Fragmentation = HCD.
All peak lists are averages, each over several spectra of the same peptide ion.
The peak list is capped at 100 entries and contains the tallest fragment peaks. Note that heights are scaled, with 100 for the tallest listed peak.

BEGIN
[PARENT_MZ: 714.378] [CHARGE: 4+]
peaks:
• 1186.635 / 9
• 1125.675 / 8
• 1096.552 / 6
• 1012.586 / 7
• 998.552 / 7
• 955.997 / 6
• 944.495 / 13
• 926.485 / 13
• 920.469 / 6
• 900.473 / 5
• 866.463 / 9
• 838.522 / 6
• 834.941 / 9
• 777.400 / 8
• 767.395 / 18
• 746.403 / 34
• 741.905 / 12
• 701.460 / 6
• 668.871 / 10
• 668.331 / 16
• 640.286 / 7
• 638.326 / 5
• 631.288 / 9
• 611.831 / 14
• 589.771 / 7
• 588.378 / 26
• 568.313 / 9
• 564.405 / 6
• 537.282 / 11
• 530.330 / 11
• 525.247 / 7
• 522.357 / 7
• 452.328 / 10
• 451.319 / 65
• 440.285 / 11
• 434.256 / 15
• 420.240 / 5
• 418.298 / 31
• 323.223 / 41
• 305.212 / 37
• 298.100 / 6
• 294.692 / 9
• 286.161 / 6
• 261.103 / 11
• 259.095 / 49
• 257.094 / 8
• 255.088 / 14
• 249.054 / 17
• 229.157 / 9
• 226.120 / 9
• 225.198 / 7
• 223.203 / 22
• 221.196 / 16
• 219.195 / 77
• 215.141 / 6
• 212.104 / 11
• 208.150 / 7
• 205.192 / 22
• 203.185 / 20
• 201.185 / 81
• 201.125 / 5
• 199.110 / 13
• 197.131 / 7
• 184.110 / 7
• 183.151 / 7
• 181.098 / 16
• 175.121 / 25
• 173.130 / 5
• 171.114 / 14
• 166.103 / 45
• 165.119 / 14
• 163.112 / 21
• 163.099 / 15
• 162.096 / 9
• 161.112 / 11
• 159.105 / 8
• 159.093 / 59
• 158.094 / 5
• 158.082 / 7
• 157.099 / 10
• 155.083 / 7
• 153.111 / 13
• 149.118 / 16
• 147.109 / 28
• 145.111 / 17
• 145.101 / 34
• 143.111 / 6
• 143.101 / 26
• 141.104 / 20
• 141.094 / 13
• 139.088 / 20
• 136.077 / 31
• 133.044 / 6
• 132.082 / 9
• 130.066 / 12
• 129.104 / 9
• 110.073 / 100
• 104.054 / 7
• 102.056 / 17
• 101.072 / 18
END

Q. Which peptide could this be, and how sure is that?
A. [iTRAQ8plex]-PQTDPTLEWFLSHC[Carbamidomethyl]HIHK[iTRAQ8plex]
Est. probability: 0.99

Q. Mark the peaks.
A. [(110.073, "imm H"), (451.319, "y1"), (159.093, "imm W"), (305.212, "tag ion"), (746.403, "b4"), (588.378, "y2"), (101.072, "imm Q"), (102.056, "imm E"), (611.831, "y7²⁺"), (944.495, "b6"), (926.485, "b6-H2O"), (741.905, "y9²⁺"), (530.330, "b2"), (452.328, "y1 M+1"), (568.313, "y6²⁺"), (1186.635, "b8"), (294.692, "y2²⁺"), (834.941, "y10²⁺"), (998.552, "y5"), (133.044, "imm C(cam)"), (920.469, "b13-NH3²⁺"), (701.460, "y3"), (838.522, "y4"), (955.997, "y12²⁺")]

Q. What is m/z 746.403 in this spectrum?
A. The peak at m/z 746.403 is the ion b4, which here means the first 4 residues (PQTD), charge 1+.

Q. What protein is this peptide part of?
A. DNA-binding transcriptional dual regulator CRP (crp, P0ACJ8), residues 6 to 23.